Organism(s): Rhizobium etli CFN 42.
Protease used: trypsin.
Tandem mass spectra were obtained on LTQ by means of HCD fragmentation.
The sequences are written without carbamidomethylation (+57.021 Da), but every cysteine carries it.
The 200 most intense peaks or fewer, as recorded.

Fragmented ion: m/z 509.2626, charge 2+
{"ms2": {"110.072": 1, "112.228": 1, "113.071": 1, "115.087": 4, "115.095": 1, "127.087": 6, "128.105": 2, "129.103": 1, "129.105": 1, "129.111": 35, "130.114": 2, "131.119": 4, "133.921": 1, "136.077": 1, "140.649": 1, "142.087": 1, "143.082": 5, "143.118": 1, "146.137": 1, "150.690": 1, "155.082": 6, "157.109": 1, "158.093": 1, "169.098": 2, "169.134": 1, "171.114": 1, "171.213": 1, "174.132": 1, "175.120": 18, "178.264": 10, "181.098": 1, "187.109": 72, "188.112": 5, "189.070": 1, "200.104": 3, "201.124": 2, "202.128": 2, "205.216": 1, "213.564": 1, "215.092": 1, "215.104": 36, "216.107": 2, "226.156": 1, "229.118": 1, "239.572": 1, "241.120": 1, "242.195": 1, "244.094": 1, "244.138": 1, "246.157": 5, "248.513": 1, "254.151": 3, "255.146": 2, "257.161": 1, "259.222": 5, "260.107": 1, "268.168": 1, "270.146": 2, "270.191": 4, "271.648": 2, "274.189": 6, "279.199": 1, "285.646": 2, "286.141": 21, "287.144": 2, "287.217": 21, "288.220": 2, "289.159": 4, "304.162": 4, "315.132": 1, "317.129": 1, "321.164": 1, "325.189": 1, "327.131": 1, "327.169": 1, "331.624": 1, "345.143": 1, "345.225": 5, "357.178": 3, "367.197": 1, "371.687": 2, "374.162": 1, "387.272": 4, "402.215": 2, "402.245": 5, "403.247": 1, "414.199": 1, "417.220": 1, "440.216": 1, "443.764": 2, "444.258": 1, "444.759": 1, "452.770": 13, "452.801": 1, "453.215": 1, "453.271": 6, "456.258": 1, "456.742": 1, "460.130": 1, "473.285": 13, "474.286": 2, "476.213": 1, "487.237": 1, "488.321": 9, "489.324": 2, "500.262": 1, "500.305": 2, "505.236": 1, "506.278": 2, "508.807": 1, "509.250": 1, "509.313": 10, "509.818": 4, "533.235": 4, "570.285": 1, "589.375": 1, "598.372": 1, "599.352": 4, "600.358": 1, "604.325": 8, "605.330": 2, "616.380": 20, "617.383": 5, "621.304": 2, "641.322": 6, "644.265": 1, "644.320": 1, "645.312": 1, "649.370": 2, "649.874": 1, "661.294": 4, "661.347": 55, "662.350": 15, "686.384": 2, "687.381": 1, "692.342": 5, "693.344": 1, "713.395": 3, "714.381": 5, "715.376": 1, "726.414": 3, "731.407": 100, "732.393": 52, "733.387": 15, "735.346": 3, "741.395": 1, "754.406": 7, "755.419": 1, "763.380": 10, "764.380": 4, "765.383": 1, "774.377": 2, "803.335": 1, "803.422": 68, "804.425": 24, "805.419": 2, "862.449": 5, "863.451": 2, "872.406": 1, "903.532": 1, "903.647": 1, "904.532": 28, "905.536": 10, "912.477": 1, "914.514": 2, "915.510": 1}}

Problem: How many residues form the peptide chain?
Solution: Residues: 10.

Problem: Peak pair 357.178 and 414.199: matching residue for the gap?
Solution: The difference is 57.021, which corresponds to glycine (G), residue mass 57.021.

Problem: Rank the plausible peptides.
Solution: DVAAGMQVAR [0.99]

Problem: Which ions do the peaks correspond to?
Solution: 115.087 -> int AA-CO, 143.082 -> int AA, 143.118 -> int VA-CO, 157.109 -> y1-H2O, 158.093 -> y1-NH3, 171.114 -> int VA, 175.120 -> y1, 187.109 -> a2, 188.112 -> a2 isotope, 189.070 -> int GM, 200.104 -> int AAG, 215.104 -> b2, 216.107 -> b2 isotope, 246.157 -> y2, 260.107 -> int MQ, 286.141 -> b3, 287.144 -> b3 isotope, 317.129 -> int GMQ, 345.225 -> y3, 357.178 -> b4, 402.215 -> y8²⁺, 414.199 -> b5, 456.258 -> y4-NH3, 473.285 -> y4, 474.286 -> y4 isotope, 500.262 -> p-H2O²⁺, 604.325 -> y5, 605.330 -> y5 isotope, 644.320 -> y6-NH3, 661.347 -> y6, 662.350 -> y6 isotope, 803.422 -> y8, 804.425 -> y8 isotope

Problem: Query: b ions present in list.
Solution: b2, b3, b4 and b5.

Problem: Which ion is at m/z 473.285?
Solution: Ion: y4. m/z: 473.285. Corresponds to the last 4 residues (QVAR), charge 1+.

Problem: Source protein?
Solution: Succinate-semialdehyde dehydrogenase protein (gabDc, Q2K175), residues 375 to 384.

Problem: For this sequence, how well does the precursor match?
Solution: Referenced to the computed m/z of 509.2609, the error is +3.3 ppm.